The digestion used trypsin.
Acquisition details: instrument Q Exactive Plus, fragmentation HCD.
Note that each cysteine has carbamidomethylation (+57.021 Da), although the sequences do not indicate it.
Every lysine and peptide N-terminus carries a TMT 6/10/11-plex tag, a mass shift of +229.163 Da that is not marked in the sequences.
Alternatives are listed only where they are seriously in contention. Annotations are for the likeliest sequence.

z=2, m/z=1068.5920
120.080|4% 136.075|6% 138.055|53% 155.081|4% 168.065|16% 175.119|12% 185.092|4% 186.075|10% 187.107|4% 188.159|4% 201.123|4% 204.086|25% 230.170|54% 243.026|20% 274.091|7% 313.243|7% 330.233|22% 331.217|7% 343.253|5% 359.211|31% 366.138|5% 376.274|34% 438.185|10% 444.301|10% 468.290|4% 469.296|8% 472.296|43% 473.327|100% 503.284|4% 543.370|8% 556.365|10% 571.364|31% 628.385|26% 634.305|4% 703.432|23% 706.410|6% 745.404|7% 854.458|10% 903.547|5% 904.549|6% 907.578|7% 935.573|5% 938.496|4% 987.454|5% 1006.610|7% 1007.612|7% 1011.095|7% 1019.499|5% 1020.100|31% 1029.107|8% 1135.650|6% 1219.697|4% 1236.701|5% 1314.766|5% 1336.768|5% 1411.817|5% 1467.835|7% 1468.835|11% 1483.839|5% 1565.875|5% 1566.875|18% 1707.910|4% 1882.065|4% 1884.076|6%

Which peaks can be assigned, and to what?
376.274	y1 +K
473.327	y2 +P
359.211	b1 +E
472.296	b2 +L
571.364	b3 +V
628.385	b4 +G
935.573	b7 +PPL
1006.610	b8 +A
1135.650	b9 +E
1236.701	b10 +T
556.365	y3-98
703.432	y4-98
903.547	y6-98
1467.835	y12-98
1565.875	b13-98
331.217	a1
444.301	a2
543.370	a3
907.578	a7
155.081	int. GP
201.123	int. TV
120.080	imm. F
230.170	intact tag
1007.612	b8+i
1468.835	y12-98+i

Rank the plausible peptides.
ELVGPPLAETVFT(+79.97)PK
Confidence in the match: 0.99

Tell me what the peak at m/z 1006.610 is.
The annotation at m/z 1006.610 is b8, which stands for the first 8 residues (ELVGPPLA), charge 1+.

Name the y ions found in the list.
y1 and y2.

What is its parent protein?
E3 SUMO-protein ligase RanBP2 (RANBP2, P49792), residues 1384 to 1398.